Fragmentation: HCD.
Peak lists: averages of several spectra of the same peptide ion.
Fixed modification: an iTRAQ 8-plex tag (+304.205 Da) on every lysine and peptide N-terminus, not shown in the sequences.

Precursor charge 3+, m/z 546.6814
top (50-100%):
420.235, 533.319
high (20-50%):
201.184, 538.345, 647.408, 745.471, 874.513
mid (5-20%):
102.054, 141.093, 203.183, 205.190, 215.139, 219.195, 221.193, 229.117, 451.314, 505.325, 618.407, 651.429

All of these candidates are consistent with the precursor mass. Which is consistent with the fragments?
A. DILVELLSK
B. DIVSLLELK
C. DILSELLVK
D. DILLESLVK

A, peptide DILVELLSK. Matched b and y ions stand at 7 for A, 3 for B, 3 for C and 3 for D.

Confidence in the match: 99%
Explained peaks: 451.314 -> y1 | 538.345 -> y2 | 651.429 -> y3 | 420.235 -> b1 | 533.319 -> b2 | 745.471 -> b4 | 874.513 -> b5 | 505.325 -> a2 | 618.407 -> a3 | 229.117 -> internal-VE | 102.054 -> E immonium